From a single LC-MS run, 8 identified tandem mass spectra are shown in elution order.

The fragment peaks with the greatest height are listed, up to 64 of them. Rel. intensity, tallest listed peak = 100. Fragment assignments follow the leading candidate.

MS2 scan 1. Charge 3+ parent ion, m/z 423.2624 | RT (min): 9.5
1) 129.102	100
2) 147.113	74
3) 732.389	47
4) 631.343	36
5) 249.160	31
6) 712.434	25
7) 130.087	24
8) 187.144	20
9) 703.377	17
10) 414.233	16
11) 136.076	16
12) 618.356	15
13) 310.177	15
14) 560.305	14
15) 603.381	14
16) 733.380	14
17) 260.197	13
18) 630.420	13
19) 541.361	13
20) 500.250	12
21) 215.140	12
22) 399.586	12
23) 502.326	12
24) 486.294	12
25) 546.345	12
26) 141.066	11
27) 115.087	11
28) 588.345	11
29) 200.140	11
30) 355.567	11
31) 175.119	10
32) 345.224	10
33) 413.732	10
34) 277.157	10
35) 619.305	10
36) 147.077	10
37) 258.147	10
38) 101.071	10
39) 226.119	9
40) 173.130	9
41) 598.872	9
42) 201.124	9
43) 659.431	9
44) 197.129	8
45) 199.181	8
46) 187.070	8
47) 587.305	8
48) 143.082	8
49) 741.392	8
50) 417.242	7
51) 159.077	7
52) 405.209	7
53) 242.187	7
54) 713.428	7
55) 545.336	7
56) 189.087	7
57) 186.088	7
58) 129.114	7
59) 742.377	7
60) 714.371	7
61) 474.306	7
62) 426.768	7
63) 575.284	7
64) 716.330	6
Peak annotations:
ion	m/z
y1-H2O+	129.10
y1+	147.11
y6+	712.43
y1-NH3+	130.09
y9++	541.36
y10+++	399.59
y2-NH3+	258.15
imm. Q	101.07
y10++	598.87
b2+	187.07
a2+	159.08
ID: ADKLKPQVIQK
ID confidence: 90%

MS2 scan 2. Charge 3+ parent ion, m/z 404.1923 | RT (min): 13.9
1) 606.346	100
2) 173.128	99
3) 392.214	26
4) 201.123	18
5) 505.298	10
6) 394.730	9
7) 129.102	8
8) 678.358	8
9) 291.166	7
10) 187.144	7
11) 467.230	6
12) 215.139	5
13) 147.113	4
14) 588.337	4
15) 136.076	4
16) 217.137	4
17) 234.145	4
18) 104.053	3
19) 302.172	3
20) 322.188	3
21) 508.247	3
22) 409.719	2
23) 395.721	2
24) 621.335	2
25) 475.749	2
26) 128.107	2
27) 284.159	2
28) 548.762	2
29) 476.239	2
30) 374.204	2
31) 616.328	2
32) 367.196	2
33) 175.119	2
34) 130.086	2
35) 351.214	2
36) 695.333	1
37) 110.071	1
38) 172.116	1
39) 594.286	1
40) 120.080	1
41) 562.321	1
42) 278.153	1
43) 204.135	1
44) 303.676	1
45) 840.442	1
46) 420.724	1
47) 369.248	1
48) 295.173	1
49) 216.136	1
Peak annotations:
ion	m/z
y7++	467.23
imm. Y	136.08
y2+	322.19
y6++	409.72
y8++	548.76
y1+	175.12
imm. F	120.08
ID: NYDRPENFR
ID confidence: 90%
Likely also present: SITITGSK [z=2] - y1+ 147.11, b2+ 201.12, y2+ 234.15, y3+ 291.17, b3+ 302.17, y4+ 392.21, y5+ 505.30, y6+ 606.35

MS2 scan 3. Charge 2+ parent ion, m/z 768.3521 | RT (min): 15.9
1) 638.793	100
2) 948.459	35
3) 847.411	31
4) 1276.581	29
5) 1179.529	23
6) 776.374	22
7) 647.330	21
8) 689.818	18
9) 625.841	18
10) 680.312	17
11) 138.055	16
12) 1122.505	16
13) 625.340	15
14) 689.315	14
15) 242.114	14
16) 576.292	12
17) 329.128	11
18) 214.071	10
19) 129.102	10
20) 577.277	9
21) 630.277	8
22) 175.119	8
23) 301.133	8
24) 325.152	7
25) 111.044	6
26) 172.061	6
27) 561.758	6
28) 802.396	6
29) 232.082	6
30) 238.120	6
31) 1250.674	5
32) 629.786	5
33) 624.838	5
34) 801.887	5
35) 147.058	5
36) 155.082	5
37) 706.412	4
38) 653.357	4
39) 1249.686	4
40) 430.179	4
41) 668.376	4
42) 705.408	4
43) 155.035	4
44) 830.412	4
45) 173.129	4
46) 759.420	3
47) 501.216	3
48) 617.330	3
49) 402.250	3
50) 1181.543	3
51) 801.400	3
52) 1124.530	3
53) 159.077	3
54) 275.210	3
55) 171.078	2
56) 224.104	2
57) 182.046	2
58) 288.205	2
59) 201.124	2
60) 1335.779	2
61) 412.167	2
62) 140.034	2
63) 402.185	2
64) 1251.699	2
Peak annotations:
ion	m/z
y11++	638.79
y8+	948.46
y7+	847.41
y11+	1276.58
y10+	1179.53
y6+	776.37
y5+	647.33
y12++ isotope	689.82
y12-H2O++	680.31
y9+	1122.51
y12++	689.32
b3-H2O+	242.11
y4+	576.29
internal-PGC[+71.0371]	329.13
y11-NH3++	630.28
y1+	175.12
y9++	561.76
y11-H2O++	629.79
internal-PG	155.08
internal-TPGC[+71.0371]	430.18
internal-PGC[+71.0371]TA	501.22
y3+	402.25
b2+	159.08
y2+	288.21
internal-C[+71.0371]NL	402.19
ID: ASTPGC[+71.0371]TAEAC[+71.0371]NLR
ID confidence: 90%

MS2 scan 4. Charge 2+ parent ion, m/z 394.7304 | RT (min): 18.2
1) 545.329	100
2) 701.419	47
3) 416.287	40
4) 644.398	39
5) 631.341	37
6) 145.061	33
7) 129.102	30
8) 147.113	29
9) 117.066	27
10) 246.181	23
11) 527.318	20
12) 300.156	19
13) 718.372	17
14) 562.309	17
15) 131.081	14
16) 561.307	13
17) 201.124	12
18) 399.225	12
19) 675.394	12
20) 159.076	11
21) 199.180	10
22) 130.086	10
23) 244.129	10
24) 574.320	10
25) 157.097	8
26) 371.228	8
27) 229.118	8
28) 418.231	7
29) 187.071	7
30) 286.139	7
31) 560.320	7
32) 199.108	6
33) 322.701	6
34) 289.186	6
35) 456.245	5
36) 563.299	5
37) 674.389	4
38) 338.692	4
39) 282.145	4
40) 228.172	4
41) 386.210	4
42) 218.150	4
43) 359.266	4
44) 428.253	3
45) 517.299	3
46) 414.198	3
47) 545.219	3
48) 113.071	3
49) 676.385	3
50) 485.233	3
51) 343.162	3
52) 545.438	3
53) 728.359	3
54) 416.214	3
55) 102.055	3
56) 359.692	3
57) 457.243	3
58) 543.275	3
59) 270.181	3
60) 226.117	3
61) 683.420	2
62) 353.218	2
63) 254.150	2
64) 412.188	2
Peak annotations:
ion	m/z
y5+	545.33
y7+	701.42
y4+	416.29
y6+	644.40
b2+	145.06
y1-H2O+	129.10
y1+	147.11
a2+	117.07
y2+	246.18
y5-H2O+	527.32
internal-EGL	300.16
internal-VE-CO	201.12
internal-VEGL	399.23
internal-EG-CO	159.08
y1-NH3+	130.09
b3+	244.13
internal-GV	157.10
internal-VE	229.12
internal-EG	187.07
internal-GVE	286.14
y6++	322.70
internal-EGL-H2O	282.15
y2-H2O+	228.17
y3+	359.27
internal-GVEG	343.16
imm. E	102.06
b6+	543.28
internal-GLV	270.18
b3-H2O+	226.12
ID: SGVEGLVK
ID confidence: 99%

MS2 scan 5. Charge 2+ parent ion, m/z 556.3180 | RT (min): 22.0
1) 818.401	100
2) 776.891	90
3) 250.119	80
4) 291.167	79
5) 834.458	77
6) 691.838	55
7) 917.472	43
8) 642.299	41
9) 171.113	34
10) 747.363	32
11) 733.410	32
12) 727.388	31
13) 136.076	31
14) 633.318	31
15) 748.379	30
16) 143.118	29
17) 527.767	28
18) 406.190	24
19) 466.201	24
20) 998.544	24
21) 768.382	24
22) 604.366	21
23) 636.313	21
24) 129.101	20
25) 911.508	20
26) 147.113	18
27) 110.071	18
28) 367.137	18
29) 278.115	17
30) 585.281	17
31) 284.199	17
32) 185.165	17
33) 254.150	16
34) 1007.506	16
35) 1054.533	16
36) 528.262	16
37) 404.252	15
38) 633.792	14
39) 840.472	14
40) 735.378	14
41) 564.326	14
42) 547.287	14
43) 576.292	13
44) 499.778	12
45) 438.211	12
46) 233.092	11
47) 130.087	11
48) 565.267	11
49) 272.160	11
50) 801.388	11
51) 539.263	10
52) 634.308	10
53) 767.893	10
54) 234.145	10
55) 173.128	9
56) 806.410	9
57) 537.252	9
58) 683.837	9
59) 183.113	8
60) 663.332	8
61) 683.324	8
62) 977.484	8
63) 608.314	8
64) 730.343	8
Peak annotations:
ion	m/z
y5+	727.39
imm. Y	136.08
y8+	998.54
y1-H2O+	129.10
y7+	911.51
y1+	147.11
b3-H2O+	254.15
y6+	840.47
y4+	564.33
y8++	499.78
y1-NH3+	130.09
b3+	272.16
a2+	173.13
b2-H2O+	183.11
ID: ISALYFNRK
ID confidence: 90%
Likely also present: LGLVNDHVANGGLDGSK [z=3] - b2+ 171.11, y2+ 234.15, b3+ 284.20, y3+ 291.17, y4+ 406.19, y7+ 633.32, y8+ 747.36, y9+ 818.40, y10+ 917.47, y11+ 1054.53

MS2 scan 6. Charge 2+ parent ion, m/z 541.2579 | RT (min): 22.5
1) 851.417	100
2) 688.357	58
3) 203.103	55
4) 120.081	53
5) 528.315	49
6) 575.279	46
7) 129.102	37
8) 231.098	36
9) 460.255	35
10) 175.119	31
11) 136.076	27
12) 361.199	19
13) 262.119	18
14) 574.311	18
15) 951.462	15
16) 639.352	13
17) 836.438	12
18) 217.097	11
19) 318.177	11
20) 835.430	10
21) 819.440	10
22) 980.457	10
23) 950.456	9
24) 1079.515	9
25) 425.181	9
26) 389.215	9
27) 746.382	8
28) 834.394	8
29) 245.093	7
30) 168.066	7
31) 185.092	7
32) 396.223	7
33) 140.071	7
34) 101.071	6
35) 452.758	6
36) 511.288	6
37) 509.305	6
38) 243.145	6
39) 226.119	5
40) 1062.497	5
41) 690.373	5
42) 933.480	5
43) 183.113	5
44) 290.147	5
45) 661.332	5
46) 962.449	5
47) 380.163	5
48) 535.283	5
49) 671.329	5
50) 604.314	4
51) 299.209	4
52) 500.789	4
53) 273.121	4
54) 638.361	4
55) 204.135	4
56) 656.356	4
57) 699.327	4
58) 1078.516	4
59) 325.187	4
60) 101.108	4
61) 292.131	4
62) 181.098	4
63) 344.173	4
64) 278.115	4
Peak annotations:
ion	m/z
y6+	851.42
y5+	688.36
a2+	203.10
b2+	231.10
y1+	175.12
imm. Y	136.08
y2+	361.20
y4+	574.31
y7+	980.46
y6-NH3+	834.39
y7-H2O+	962.45
y5-NH3+	671.33
y2-NH3+	344.17
internal-YN	278.12
ID: TEYNNVWR
ID confidence: 99%
Likely also present: KAVNKQDFLDAVDR [z=3] - y2+ 290.15, b3+ 299.21, y3+ 389.22, y4+ 460.26, y5+ 575.28, y7+ 835.43, y8+ 950.46, y9+ 1078.52

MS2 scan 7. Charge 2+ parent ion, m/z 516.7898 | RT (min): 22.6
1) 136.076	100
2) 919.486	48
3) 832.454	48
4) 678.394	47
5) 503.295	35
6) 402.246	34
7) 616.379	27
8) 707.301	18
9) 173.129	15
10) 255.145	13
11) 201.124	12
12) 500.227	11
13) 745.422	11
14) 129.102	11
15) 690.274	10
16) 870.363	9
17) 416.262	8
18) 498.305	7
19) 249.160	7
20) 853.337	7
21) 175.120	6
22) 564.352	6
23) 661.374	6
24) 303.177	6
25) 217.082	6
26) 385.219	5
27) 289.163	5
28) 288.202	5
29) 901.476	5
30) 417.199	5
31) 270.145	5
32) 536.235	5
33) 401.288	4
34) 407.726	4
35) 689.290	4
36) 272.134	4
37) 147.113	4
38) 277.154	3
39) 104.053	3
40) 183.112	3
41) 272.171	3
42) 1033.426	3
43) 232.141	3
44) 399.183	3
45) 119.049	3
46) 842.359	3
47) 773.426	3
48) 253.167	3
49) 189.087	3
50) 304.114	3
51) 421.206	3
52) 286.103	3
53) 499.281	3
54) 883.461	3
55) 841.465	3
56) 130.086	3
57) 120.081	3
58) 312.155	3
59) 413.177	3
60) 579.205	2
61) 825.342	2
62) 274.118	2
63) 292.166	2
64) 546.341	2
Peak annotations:
ion	m/z
y9+	919.49
y8+	832.45
y5+	503.30
y6+	616.38
a2+	173.13
b2+	201.12
y7+	745.42
y4+	416.26
y1+	175.12
y3+	303.18
y9-H2O+	901.48
b4+	417.20
b3-H2O+	270.15
y8-H2O++	407.73
b2-H2O+	183.11
y2+	232.14
internal-SSE	304.11
internal-SSE-H2O	286.10
ID: ISSELSLAGR
ID confidence: 99%
Likely also present: KYEDNGYYIIRN [z=3] - y2+ 289.16, b2+ 292.17, y3+ 402.25, b3+ 421.21, b4+ 536.24, y5+ 678.39, b6+ 707.30, b7+ 870.36, b8+ 1033.43

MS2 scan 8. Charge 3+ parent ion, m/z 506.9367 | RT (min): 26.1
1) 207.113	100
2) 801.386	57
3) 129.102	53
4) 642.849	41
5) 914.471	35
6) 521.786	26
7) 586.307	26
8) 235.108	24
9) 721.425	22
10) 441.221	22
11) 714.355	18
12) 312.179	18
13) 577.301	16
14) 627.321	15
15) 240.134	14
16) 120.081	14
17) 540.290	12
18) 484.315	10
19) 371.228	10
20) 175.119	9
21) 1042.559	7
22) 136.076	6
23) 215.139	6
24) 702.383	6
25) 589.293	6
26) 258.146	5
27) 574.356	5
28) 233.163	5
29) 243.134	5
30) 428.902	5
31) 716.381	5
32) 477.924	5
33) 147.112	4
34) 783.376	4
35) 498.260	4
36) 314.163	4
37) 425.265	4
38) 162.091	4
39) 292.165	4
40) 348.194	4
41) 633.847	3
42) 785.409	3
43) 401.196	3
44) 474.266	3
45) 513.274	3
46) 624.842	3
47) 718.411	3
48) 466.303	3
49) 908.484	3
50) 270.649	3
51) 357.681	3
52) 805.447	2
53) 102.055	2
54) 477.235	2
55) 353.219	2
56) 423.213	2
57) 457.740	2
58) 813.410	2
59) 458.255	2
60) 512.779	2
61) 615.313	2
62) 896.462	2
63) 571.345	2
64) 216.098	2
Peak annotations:
ion	m/z
a2+	207.11
y7+	801.39
y11++	642.85
y8+	914.47
y9++	521.79
y10++	586.31
b2+	235.11
y3+	441.22
y6+	714.36
y2+	312.18
y10-H2O++	577.30
y5+	627.32
internal-EK-H2O	240.13
imm. F	120.08
y4+	540.29
internal-IEKI	484.32
internal-IEK	371.23
y1+	175.12
y9+	1042.56
internal-IE-CO	215.14
internal-EK	258.15
internal-IE	243.13
y11+++	428.90
y12++	716.38
y12+++	477.92
y7-H2O+	783.38
y5++	314.16
b3+	348.19
y11-H2O++	633.85
y7++	401.20
y9-NH3++	513.27
b6+	718.41
y4++	270.65
y6++	357.68
b7+	805.45
imm. E	102.06
b4+	477.24
internal-IEK-H2O	353.22
y3-H2O+	423.21
y8++	457.74
y9-H2O++	512.78
y8-H2O+	896.46
ID: SFIEKISSSVEHR
ID confidence: 99%

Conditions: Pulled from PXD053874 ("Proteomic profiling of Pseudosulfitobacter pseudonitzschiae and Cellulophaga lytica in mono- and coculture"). Organisms in this study: Cellulophaga lytica and Pseudosulfitobacter pseudonitzschiae. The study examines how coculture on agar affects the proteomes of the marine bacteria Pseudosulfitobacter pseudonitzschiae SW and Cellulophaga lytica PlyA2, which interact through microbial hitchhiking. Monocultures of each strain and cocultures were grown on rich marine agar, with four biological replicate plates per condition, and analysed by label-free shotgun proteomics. The sample: material: cells from agar colonies; medium: RMAR agar (1.2% agar). Enzyme: trypsin. Measured on Orbitrap Exploris 480 (HCD).